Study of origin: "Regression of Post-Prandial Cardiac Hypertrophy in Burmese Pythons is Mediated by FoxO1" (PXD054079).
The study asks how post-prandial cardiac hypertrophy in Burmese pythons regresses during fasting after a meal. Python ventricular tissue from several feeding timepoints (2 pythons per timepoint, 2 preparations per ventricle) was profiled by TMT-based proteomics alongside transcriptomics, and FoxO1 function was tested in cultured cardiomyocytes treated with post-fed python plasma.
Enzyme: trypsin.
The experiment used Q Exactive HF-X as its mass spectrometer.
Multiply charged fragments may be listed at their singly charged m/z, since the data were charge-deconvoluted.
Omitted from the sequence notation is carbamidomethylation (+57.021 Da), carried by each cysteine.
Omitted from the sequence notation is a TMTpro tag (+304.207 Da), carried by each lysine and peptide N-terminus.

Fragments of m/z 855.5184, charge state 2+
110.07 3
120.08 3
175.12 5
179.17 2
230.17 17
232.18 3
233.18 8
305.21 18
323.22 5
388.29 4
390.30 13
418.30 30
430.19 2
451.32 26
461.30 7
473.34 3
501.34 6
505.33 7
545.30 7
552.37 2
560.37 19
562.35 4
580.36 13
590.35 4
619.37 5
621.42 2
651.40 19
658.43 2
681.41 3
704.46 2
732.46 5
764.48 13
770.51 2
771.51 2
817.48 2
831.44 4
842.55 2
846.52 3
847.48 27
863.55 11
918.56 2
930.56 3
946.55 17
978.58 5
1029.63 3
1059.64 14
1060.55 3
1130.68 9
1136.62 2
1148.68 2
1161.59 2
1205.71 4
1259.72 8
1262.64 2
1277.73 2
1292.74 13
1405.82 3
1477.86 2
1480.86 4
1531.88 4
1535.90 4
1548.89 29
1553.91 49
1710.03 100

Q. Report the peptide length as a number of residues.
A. Residue count: 11.

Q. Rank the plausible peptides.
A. ISGGLDVLAEK (very high, 99%)

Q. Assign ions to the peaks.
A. intact tag = 305.21 | a1+ = 390.30 | b1+ = 418.30 | y1+ = 451.32 | b2+ = 505.33 | b3+ = 562.35 | y2+ = 580.36 | b4+ = 619.37 | y3+ = 651.40 | a5+ = 704.46 | b5+ = 732.46 | y4+ = 764.48 | precursor-H2O++ = 846.52 | b6+ = 847.48 | y5+ = 863.55 | a7+ = 918.56 | b7+ = 946.55 | y6+ = 978.58 | b8+ = 1059.64 | b9+ = 1130.68 | y8+ = 1148.68 | y9+ = 1205.71 | b10+ = 1259.72 | y10+ = 1292.74 | precursor+ = 1710.03

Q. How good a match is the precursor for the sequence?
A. The theoretical value, m/z 855.5183, yields a relative error of +0.1 ppm.